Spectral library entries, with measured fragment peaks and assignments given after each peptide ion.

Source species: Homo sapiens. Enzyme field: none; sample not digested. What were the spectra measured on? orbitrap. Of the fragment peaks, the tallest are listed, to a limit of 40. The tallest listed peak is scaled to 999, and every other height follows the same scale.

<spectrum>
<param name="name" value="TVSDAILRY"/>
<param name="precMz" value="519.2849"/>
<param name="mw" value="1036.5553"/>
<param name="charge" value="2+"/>
<peak_mz>120.081 128.107 136.076 155.118 165.055 167.016 173.129 182.082 201.124 203.067 203.103 223.108 253.167 257.197 274.104 281.052 299.062 311.146 321.156 338.183 359.193 387.188 434.241 451.267 454.315 472.325 500.273 501.116 564.352 587.352 628.380 635.389 656.375 674.385 750.416 819.440 820.426 837.448 847.433 936.518</peak_mz>
<i>37 52 48 18 20 17 966 28 123 25 19 17 38 104 103 12 35 15 38 30 29 61 29 68 14 68 15 44 73 21 12 405 52 211 119 18 14 999 21 28</i>
<ion>"" "" "Imm-Y" "" "" "" "a2" "y1" "b2" "internal SD" "" "" "" "" "internal SDA" "" "" "" "y2-NH3" "y2" "" "internal SDAI" "y3-NH3" "y3" "internal AILR" "" "" "" "y4" "" "" "y5" "" "" "y6" "y7-H2O" "y7-NH3" "y7" "" "y8"</ion>
</spectrum>
Match probability: 0.99